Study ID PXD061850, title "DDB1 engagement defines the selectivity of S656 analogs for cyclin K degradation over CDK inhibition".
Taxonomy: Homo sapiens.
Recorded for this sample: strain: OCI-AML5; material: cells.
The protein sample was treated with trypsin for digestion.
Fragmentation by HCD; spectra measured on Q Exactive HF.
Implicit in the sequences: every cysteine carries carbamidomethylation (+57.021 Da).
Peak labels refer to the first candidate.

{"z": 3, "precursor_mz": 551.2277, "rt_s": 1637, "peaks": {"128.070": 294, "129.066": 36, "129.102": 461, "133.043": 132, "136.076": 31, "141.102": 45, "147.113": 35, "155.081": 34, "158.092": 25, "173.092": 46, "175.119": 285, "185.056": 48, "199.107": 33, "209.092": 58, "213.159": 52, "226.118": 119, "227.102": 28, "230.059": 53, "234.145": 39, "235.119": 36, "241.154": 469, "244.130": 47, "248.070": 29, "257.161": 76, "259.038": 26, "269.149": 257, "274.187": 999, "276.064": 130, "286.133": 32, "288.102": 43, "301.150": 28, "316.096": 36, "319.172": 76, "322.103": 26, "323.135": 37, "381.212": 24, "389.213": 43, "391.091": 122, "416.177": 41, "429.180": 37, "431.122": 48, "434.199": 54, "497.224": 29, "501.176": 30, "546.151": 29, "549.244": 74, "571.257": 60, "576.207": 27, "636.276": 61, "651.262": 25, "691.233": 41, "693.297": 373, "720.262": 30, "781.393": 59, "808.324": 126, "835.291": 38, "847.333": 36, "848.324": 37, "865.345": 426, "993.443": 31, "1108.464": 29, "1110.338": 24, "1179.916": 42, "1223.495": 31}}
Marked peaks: 133.04: Imm-C(cam); 158.09: y1-NH3; 175.12: y1; 230.06: int(SC-H2O); 241.15: a2; 244.13: int(DK); 248.07: int(SC); 257.16: y2-NH3; 269.15: b2; 274.19: y2; 276.06: int(CD); 301.15: int(DKG); 389.21: y3; 391.09: int(CDD); 416.18: int(DDKG); 429.18: b3; 497.22: y9(2+); 549.24: y4; 636.28: y5; 693.30: y6; 808.32: y7; 847.33: y8-H2O; 848.32: y8-NH3; 865.35: y8; 993.44: y9; 1108.46: y10; 1223.50: y11
Putative peptide: [Delta:H(2)C(2)]-IECDDKGDGSCDVR - probable
Modified residues: an acetaldehyde adduct on the N-terminus
Precursor error: -0.1 ppm
Intensity explained: 65%
Bonds covered: 12 of 13
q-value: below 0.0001
Neutral mass: 1650.661 Da
Order taken from the database: I1-E2